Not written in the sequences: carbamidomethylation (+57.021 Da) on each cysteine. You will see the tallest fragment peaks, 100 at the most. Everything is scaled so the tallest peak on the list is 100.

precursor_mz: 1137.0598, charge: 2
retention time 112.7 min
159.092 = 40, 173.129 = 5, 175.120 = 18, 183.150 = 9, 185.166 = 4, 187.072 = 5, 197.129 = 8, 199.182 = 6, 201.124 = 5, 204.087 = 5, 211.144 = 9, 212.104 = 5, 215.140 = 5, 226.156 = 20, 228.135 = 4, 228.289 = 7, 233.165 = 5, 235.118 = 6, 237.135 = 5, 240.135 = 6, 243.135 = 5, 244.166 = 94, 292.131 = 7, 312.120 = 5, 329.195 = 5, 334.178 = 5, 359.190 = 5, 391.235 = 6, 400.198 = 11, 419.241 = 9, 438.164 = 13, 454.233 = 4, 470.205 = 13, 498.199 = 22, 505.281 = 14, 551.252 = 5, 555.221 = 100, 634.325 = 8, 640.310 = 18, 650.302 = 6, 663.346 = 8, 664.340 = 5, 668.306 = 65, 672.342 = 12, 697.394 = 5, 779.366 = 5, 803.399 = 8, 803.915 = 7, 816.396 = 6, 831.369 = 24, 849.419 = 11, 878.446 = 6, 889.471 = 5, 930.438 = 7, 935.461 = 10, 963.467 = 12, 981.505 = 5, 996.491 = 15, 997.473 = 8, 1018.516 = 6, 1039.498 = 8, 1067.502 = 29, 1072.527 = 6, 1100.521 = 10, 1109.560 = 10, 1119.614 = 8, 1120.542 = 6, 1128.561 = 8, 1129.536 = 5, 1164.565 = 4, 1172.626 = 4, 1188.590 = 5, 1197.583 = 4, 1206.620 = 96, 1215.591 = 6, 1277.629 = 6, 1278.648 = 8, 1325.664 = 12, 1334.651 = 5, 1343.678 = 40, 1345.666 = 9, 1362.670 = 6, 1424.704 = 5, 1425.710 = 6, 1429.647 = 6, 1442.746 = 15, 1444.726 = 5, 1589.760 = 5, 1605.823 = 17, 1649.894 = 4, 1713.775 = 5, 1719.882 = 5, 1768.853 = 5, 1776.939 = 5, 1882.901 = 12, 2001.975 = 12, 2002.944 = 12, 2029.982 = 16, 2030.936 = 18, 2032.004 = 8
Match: [Gln->pyro-Glu]-QAEWGIYVHPIFSQEGGFPK
Probability correct: 99%
Close rivals: none
Calculated mass: 2272.0953 Da | Mass error: +4.3 ppm | Matched intensity: 70% | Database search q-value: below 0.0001 | Protein match: Cytosolic beta-glucosidase (A0A8R2GBU8) | Protein positions: 777-796 | Neutral mass: 2272.105 Da | Stretches of unproven order: Q1-E3, S13-Q14, P19-K20
Peak assignments:
W immonium: 159.09
internal PI-CO: 183.15
internal EG: 187.07
internal PI: 211.14
y2-H2O+: 226.16
internal HP: 235.12
internal VH: 237.14
y2+: 244.17
b3+: 312.12
internal GIY: 334.18
y3+: 391.24
internal YVH: 400.20
a4+: 470.21
b4+: 498.20
y5+: 505.28
b5+: 555.22
y6+: 634.33
a6+: 640.31
b6-H2O+: 650.30
y12-H2O++: 663.35
b6+: 668.31
y12++: 672.34
y14++: 803.40
b7+: 831.37
y8+: 849.42
b8+: 930.44
y17++: 981.51
y9+: 996.49
a9+: 1039.50
b9+: 1067.50
y19-H2O++: 1072.53
y10+: 1109.56
p-NH3++: 1128.56
b10+: 1164.57
y11-H2O+: 1188.59
y11+: 1206.62
b11+: 1277.63
y12-H2O+: 1325.66
y12+: 1343.68
b12+: 1424.70
y13-NH3+: 1425.71
y13+: 1442.75
y14+: 1605.82
b15+: 1768.85
b17+: 1882.90
b18+: 2029.98

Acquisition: The analysed material came from Bombyx mori. Sample conditions: material: whole animal; time: pupa, day 3 post-pupation; stage: pupa. Proteolysis was carried out with trypsin. Setup: Orbitrap Exploris 480, HCD.